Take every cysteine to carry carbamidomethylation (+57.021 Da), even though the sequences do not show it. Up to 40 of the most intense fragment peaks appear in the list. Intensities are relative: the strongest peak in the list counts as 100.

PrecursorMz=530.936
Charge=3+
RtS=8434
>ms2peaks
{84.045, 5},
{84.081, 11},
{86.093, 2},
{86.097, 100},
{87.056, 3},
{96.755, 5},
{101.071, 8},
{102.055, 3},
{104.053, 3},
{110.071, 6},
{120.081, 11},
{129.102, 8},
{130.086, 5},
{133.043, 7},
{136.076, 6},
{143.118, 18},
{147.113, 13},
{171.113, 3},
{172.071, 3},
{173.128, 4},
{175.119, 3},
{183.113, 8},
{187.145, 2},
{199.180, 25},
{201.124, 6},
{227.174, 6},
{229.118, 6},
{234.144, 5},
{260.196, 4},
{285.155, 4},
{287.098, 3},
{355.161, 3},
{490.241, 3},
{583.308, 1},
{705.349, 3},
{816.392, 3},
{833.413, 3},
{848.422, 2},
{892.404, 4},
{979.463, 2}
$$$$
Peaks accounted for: {"147.113": "y1 +K", "234.144": "y2 +S", "583.308": "y5 +YSV", "848.422": "y8 +GHA", "979.463": "y9 +M", "490.241": "y9++", "229.118": "b2 +LD", "129.102": "y1-H2O", "130.086": "y1-NH3", "201.124": "a2", "143.118": "internal GL-CO", "171.113": "internal GL", "172.071": "internal NG", "285.155": "internal NGL", "287.098": "internal DNG", "84.081": "immonium K-NH3", "86.097": "immonium L/I", "87.056": "immonium N", "104.053": "immonium M", "110.071": "immonium H", "136.076": "immonium Y"}
Plausible peptides: {"LDNGLVMGHAYSVSK": "highly likely"}
Mods: none
Elemental formula: C69H111N19O22S
Theoretical neutral mass: 1589.7872 Da
Backbone bonds with an ion: 6 of 14
Neutral mass: 1589.786 Da

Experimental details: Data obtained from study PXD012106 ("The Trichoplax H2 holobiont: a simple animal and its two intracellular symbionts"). Species sampled: Trichoplax sp. H2. For digestion, trypsin was used. Which instrument and fragmentation? Q Exactive and HCD.